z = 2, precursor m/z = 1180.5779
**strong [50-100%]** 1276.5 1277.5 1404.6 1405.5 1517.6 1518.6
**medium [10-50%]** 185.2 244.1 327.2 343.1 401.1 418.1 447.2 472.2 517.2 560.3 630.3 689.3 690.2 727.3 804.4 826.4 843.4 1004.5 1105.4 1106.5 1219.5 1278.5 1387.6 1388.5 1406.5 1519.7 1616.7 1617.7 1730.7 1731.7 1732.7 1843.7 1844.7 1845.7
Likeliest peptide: SSNEVLNVIQGNTTVDELMMR(+10.01), confident
Modifications: a heavy SILAC label on R21
Chemical formula: C90[13C]6H164N24[15N]4O36S2
Precursor error: +1.1 ppm
Bonds covered: 15 of 20
Taxon: Homo sapiens
Order not shown by the fragments: S1-E4, T14-V15
Fragment ions:
m/z 1517.6: y13
m/z 1518.6: y13 iso1
m/z 1276.5: y11
m/z 1404.6: y12
m/z 1277.5: y11 iso1
m/z 1405.5: y12 iso1
m/z 689.3: y5
m/z 1387.6: y12-NH3
m/z 418.1: b4
m/z 1731.7: y15 iso1
m/z 1730.7: y15
m/z 843.4: b8
m/z 727.3: b7-NH3
m/z 1388.5: y12-NH3 iso1
m/z 517.2: b5
m/z 1616.7: y14
m/z 1844.7: y16 iso1
m/z 1617.7: y14 iso1
m/z 804.4: y6
m/z 1105.4: y9
m/z 185.2: y1
m/z 1843.7: y16
m/z 1219.5: y10
m/z 826.4: b8-NH3
m/z 1004.5: y8
m/z 690.2: y5 iso1
m/z 560.3: y4
m/z 630.3: b6
m/z 447.2: y3
m/z 1106.5: y9 iso1
m/z 401.1: b4-NH3

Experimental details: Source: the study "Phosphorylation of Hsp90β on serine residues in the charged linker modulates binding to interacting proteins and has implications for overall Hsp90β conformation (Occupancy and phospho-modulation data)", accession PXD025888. Taxon: Homo sapiens. Tandem mass spectra were obtained on Orbitrap Fusion. Fragments were measured at unit resolution, so match them within 0.5 m/z.